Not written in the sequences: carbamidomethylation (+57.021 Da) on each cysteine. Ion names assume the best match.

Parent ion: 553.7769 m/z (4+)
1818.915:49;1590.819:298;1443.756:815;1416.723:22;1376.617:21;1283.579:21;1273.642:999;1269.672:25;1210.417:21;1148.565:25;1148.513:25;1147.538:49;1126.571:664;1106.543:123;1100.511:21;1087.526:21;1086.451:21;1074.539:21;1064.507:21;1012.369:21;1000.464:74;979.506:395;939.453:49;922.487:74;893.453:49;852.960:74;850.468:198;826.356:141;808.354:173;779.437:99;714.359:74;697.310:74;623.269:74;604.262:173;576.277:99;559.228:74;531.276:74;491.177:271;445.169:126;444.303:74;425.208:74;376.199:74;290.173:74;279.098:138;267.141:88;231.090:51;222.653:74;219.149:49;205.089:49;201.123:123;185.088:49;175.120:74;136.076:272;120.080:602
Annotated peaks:
  175.120 y_1 +R
  444.303 y_3 +LR
  222.653 y_3^2
  850.468 y_7
  979.506 y_8 +E
  1126.571 y_9 +F
  376.199 y_9^3
  1273.642 y_10 +F
  1443.756 y_12 +GI
  1590.819 y_13 +F
  1818.915 y_15 +DL
  826.356 b_7
  939.453 b_8 +I
  491.177 b_4-18
  604.262 b_5-18
  808.354 b_7-18
  1106.543 precursor^2
  279.098 int YD
  120.080 F immonium
  136.076 Y immonium
Candidate: ETYDLFGIFFEGHPDLRR
Match probability: 99%
Modified residues: none; Precursor mass error: +1.6 ppm; Matched intensity: 75%; Precursor neutral mass: 2211.078 Da

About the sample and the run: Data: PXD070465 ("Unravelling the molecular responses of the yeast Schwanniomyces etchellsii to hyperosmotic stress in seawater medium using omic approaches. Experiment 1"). Enzymatic digestion was performed using trypsin. The instrument in this experiment was TripleTOF 6600+.